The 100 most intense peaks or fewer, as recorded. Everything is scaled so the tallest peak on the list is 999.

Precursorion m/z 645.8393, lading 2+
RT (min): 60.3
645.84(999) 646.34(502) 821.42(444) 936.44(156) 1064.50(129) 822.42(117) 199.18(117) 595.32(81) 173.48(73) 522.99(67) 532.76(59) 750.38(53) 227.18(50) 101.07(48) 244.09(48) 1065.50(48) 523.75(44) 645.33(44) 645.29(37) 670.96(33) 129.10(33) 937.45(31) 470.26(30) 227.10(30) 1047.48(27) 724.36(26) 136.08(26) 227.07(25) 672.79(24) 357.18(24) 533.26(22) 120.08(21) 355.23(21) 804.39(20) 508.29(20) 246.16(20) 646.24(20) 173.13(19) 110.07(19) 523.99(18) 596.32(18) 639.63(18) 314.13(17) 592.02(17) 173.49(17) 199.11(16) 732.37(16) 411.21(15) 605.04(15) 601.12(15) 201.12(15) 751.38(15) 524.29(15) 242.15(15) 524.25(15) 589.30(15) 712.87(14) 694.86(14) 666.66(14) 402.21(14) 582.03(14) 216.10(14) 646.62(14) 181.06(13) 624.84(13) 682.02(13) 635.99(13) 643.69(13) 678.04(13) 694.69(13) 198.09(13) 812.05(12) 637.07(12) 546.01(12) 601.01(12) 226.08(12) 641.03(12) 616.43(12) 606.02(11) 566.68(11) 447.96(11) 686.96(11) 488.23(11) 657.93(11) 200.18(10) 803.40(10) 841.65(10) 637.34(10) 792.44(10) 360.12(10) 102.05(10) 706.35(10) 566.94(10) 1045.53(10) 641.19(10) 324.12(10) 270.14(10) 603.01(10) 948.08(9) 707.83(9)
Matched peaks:
246.16	y2 +RA
508.29	y4 +YV
595.32	y5 +S
724.36	y6 +E
821.42	y7 +P
411.21	y7^2
936.44	y8 +D
1064.50	y9 +Q
532.76	y9^2
589.30	y10^2 +L
227.18	b2 +LL
355.23	b3 +Q
470.26	b4 +D
1045.53	b9
706.35	y6-H2O
803.40	y7-H2O
804.39	y7-NH3
402.21	y7-H2O^2
1047.48	y9-NH3
523.75	y9-H2O^2
199.18	a2
645.84	precursor^2
199.11	PE-CO internal
216.10	QD-CO internal
227.10	PE internal
242.15	LQ internal
244.09	QD internal
314.13	PES internal
357.18	LQD internal
732.37	PESYVR internal
101.07	Imm-Q
102.05	Imm-E
136.08	Imm-Y
200.18	a2 13C
533.26	y9^2 13C
596.32	y5 13C
646.34	precursor^2 13C
822.42	y7 13C
937.45	y8 13C
1065.50	y9 13C
Best hit: LLQDPESYVRA (very strong)
Elemental formula: C57H91N15O19
Monoisotopic mass: 1289.6616 Da
Share of listed intensity explained: 76%
Cleavages seen: 8 of 10
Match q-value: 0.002

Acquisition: Sample organism: Homo sapiens. Sample conditions: run type: fraction series; strain: SK-N-MC expressing HLA-A*02:01; material: cells; health: Ewing sarcoma; treatment: interferon gamma; dose: 100 IU/mL; time: 24 h; extract: HLA class I peptides (bb7.2 immunoprecipitation); fraction: 8. These peptides were analyzed without prior protease digestion. Fragmentation: HCD; instrument: Orbitrap Fusion.